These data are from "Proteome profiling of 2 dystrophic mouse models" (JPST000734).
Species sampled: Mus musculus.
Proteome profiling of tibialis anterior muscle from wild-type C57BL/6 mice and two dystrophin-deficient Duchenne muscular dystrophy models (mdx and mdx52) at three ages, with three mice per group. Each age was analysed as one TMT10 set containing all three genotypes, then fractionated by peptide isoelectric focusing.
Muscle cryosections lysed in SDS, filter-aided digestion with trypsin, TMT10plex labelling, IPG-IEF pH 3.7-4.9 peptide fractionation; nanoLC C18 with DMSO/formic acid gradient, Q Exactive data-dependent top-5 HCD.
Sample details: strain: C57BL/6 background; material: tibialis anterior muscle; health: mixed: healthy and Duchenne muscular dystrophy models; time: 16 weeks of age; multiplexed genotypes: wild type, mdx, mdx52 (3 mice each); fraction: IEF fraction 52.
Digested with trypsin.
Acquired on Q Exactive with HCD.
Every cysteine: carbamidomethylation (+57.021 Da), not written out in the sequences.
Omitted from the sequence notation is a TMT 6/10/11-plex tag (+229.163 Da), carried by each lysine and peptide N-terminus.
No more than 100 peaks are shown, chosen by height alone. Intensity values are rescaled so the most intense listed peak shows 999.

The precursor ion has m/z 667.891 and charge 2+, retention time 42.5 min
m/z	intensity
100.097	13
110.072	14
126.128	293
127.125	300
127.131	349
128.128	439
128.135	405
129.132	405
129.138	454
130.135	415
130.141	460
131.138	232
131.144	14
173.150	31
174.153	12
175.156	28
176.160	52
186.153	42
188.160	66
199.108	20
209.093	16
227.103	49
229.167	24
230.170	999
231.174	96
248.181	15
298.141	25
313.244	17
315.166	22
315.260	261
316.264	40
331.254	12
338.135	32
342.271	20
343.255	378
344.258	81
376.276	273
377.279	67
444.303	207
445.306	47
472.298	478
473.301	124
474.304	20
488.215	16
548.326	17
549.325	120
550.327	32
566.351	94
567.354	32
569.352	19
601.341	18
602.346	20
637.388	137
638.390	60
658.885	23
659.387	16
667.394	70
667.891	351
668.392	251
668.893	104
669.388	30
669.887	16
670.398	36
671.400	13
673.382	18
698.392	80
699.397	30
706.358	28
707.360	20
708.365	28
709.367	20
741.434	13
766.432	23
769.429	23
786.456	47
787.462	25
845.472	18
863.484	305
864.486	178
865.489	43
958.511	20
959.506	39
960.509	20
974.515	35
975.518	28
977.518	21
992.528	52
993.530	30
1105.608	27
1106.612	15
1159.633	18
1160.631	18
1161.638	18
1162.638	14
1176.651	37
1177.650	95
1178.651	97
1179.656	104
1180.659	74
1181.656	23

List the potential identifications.
1) LEPEAW(kyn)K	0.90

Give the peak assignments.
376.276: y1, 566.351: y2, 637.388: y3, 766.432: y4, 863.484: y5, 992.528: y6, 343.255: b1, 472.298: b2, 569.352: b3, 698.392: b4, 769.429: b5, 959.506: b6, 549.325: y2-NH3, 845.472: y5-H2O, 974.515: y6-H2O, 315.260: a1, 444.303: a2, 670.398: a4, 741.434: a5, 658.885: precursor-H2O(2+), 667.891: precursor(2+), 199.108: internal EP-CO, 209.093: internal EP-H2O, 227.103: internal EP, 298.141: internal PEA, 488.215: internal PEAW(kyn), 230.170: intact tag, 126.128: reporter, 127.125: reporter, 127.131: reporter, 128.128: reporter, 128.135: reporter, 129.132: reporter, 129.138: reporter, 130.135: reporter, 130.141: reporter, 131.138: reporter, 131.144: reporter, 231.174: intact tag M+1, 316.264: a1 M+1, 344.258: b1 M+1, 377.279: y1 M+1, 445.306: a2 M+1, 473.301: b2 M+1, 474.304: b2 M+2, 550.327: y2-NH3 M+1, 567.354: y2 M+1, 638.390: y3 M+1, 659.387: precursor-H2O(2+) M+1, 668.392: precursor(2+) M+1, 668.893: precursor(2+) M+2, 671.400: a4 M+1, 699.397: b4 M+1, 864.486: y5 M+1, 865.489: y5 M+2, 960.509: b6 M+1, 975.518: y6-H2O M+1, 993.530: y6 M+1

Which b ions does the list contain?
b1, b2, b3, b4, b5 and b6.

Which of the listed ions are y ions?
y1, y2, y3, y4, y5 and y6.